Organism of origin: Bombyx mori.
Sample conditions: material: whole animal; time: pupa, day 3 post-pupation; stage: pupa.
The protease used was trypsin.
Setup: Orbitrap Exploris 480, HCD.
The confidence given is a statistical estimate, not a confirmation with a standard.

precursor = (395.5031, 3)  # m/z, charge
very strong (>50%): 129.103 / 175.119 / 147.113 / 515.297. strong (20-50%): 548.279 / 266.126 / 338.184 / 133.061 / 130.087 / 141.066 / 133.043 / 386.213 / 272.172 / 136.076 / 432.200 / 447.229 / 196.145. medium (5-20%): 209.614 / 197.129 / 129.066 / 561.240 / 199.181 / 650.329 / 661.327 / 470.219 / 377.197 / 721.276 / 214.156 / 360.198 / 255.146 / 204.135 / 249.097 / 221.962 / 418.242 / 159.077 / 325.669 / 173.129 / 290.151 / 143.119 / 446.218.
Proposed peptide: HQPTC[Carbamidomethyl]EC[Carbamidomethyl]PR (prob. 0.99)
Matched intensity: 25% | Bond coverage: 6 of 8 | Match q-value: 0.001 | Protein: Dumpy (692894, A0A8R2QU45) | Protein positions: 18909-18917 | Protein's organism: Bombyx mori
What each peak is: 133.043 [Imm-C(cam)], 175.119 [y1], 249.097 [b2-17], 255.146 [y2-17], 266.126 [b2], 272.172 [y2], 432.200 [y3], 446.218 [b4-18], 561.240 [y4], 721.276 [y5]